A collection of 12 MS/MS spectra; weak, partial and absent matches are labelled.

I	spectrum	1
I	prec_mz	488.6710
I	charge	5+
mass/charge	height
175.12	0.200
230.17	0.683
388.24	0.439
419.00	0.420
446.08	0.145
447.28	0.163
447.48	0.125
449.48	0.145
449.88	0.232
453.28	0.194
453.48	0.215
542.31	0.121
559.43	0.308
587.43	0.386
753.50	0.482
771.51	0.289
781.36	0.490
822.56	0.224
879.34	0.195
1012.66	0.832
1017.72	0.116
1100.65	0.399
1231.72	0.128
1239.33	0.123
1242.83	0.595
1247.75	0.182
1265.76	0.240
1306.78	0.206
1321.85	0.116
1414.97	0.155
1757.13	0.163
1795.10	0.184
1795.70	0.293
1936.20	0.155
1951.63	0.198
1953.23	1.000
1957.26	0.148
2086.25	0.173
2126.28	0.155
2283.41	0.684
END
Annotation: 175.12 -> y1, 1012.66 -> y6, 587.43 -> b1, 1265.76 -> y9-H3PO4, 753.50 -> b3-H3PO4, 559.43 -> a1, 230.17 -> whole tag
Assignment: [+229.1629]-K[+229.1629]PS[+79.9663]PQPSS[+79.9663]PRQVK[+229.1629]R [possible, 50%]; alternatively [+229.1629]-K[+229.1629]PSPQPS[+79.9663]S[+79.9663]PRQVK[+229.1629]R [unlikely, 20%]; alternatively [+229.1629]-K[+229.1629]PS[+79.9663]PQPS[+79.9663]SPRQVK[+229.1629]R [unlikely, 5%]

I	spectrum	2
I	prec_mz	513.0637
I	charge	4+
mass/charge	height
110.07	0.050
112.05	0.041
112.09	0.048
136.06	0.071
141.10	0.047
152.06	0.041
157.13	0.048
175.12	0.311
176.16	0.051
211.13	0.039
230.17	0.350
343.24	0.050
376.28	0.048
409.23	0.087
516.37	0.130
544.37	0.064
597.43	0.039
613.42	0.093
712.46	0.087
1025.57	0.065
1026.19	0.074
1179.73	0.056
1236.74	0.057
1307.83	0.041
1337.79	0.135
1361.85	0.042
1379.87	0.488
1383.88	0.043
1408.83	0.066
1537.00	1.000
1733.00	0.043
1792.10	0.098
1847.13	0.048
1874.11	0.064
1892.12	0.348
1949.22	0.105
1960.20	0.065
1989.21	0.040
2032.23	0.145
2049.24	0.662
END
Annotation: 376.28 -> y1, 544.37 -> y3, 1408.83 -> b8, 2049.24 -> precursor, 112.09 -> imm R-NH3, 230.17 -> whole tag
Assignment: [+229.1629]-RSARLS[+79.9663]AK[+229.1629]PPAK[+229.1629] [unlikely, 20%]; alternatively [+229.1629]-RS[+79.9663]ARLSAK[+229.1629]PPAK[+229.1629] [unlikely, 15%]

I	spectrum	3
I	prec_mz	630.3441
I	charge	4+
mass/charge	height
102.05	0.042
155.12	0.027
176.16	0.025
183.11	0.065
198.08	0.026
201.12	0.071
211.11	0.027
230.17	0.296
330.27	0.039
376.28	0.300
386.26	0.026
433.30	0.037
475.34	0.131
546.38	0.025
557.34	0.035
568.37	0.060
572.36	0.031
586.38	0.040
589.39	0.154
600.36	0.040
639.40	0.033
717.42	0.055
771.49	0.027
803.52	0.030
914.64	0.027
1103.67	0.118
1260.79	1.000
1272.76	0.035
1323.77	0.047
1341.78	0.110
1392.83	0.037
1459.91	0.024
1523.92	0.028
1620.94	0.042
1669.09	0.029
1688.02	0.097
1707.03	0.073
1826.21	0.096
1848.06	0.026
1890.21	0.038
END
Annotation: none made
Assignment: no confident match

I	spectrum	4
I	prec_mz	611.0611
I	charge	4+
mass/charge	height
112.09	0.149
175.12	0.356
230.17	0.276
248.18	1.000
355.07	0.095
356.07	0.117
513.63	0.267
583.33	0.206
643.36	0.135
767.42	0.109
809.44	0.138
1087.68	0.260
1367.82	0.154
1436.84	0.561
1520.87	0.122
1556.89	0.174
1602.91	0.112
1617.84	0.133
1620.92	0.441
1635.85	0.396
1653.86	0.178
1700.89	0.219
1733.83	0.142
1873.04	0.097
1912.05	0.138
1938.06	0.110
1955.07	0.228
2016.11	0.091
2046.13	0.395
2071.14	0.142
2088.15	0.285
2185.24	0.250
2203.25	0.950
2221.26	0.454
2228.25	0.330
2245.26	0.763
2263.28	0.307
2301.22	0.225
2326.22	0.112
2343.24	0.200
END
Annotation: none made
Assignment: no peptide assigned

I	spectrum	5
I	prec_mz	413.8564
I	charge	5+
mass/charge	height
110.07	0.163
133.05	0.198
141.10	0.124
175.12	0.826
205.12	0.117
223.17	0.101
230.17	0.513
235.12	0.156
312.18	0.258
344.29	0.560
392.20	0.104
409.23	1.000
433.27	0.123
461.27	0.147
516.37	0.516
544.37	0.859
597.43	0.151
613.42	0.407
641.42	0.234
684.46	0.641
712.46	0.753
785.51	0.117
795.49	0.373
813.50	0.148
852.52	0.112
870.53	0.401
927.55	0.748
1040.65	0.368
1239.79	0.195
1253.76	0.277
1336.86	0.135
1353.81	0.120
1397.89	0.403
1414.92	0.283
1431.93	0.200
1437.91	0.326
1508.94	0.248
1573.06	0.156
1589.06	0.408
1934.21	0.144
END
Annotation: none made
Assignment: no confident match

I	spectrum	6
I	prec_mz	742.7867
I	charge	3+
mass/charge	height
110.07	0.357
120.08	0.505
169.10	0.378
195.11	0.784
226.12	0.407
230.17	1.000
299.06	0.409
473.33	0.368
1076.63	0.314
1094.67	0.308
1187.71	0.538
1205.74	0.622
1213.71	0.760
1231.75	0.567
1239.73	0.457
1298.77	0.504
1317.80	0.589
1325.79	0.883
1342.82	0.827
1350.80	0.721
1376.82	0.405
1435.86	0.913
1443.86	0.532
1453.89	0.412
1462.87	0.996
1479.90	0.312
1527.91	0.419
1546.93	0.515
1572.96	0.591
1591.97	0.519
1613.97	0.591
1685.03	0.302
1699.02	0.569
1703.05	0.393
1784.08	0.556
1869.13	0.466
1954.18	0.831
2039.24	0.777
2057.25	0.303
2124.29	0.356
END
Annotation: none made
Assignment: none found

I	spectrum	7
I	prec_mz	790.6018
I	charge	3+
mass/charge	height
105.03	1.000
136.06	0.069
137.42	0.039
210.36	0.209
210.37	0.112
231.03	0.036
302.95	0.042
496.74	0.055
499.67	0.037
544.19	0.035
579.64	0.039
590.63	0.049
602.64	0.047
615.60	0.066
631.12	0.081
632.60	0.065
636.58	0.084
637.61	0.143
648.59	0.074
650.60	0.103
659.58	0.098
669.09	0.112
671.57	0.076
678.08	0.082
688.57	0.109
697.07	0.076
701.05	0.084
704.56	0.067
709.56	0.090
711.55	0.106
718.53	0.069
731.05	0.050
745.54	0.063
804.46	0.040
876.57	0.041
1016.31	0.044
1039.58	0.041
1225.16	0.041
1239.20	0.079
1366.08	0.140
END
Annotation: none made
Assignment: not identified

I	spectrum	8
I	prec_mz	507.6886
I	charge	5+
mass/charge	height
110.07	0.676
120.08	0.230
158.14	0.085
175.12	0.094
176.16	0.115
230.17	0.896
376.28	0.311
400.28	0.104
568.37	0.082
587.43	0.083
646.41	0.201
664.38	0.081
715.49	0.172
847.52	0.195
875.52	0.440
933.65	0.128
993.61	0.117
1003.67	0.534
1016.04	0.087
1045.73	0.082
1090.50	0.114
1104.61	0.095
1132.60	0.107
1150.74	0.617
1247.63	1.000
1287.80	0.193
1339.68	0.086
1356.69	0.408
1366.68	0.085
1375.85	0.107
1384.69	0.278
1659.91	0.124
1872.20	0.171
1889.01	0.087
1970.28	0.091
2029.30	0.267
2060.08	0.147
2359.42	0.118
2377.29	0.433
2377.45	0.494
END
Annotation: 376.28 -> y1, 646.41 -> y4, 1003.67 -> y5, 1150.74 -> y6, 1287.80 -> y7, 1659.91 -> y10, 587.43 -> b1, 715.49 -> b2, 875.52 -> b3, 1132.60 -> b5, 1247.63 -> b6, 1384.69 -> b7, 1889.01 -> b9, 2060.08 -> b11, 1366.68 -> b7-H2O, 847.52 -> a3, 1104.61 -> a5, 1356.69 -> a7, 110.07 -> imm H, 120.08 -> imm F, 230.17 -> whole tag
Assignment: [+229.1629]-K[+229.1629]QC[+57.0215]PC[+57.0215]DHFK[+229.1629]GNVK[+229.1629] [confident, 99%]
Intensity explained: 71%
Bonds covered: 10 of 12
From protein: C-X-C motif chemokine 17 (CXCL17, Q6UXB2)
Location: 73-85
Residues whose order the peaks leave open: P4-C5, G10-N11

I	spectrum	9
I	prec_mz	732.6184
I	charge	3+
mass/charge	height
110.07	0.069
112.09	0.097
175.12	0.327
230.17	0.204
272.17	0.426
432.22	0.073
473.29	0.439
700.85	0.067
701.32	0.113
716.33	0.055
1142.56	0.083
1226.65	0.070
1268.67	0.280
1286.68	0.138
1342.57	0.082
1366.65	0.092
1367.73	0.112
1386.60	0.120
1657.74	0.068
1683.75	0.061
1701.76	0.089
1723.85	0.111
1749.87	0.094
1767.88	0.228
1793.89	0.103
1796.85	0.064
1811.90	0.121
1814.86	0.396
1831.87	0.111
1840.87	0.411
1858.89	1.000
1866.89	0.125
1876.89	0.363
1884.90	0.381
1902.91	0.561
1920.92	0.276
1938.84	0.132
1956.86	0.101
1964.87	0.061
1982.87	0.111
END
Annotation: none made
Assignment: none found

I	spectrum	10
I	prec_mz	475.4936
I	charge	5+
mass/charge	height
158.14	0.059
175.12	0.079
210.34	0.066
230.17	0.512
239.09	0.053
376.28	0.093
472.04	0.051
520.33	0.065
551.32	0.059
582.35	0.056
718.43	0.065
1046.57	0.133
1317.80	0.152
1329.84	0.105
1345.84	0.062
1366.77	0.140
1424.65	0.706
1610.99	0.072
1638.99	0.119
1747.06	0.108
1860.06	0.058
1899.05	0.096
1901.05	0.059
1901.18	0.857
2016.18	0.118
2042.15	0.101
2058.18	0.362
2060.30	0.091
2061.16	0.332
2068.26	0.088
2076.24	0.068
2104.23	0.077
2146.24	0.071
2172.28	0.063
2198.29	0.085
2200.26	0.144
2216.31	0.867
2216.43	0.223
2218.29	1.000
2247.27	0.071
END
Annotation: none made
Assignment: no confident match

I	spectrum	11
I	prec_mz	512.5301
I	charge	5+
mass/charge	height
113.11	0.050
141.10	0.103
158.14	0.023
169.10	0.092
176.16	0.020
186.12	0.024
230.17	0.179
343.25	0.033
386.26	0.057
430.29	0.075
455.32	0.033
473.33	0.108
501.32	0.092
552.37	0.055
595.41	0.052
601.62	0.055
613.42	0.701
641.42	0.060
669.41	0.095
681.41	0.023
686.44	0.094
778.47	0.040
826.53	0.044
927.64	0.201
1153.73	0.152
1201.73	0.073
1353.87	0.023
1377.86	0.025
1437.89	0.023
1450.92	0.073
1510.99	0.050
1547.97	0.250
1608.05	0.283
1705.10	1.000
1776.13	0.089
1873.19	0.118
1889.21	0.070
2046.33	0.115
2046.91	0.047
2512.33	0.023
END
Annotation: none made
Assignment: unknown

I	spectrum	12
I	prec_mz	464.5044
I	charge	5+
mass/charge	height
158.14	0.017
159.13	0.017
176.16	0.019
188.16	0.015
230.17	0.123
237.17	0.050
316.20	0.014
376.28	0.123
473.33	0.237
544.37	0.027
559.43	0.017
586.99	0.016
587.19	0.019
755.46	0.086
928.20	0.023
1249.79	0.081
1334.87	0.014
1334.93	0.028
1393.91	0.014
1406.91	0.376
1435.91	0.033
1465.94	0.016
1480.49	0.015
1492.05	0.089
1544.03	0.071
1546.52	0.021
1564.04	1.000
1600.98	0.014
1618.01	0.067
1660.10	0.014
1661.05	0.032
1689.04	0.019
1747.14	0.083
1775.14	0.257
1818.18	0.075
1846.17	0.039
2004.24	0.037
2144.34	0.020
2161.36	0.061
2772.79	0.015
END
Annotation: 376.28 -> y1, 473.33 -> y2, 237.17 -> y2^2+, 544.37 -> y3, 1775.14 -> b9, 1846.17 -> b10, 559.43 -> a1, 1747.14 -> a9, 1818.18 -> a10, 230.17 -> whole tag
Assignment: [+229.1629]-K[+229.1629]FEK[+229.1629]NLTLLAPK[+229.1629] [possible, 60%]

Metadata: Taxon: Homo sapiens. Cleavage enzyme: trypsin. Spectra were acquired on Q Exactive HF-X. Fragment peaks have been charge-reduced to 1+ wherever their charge could be determined.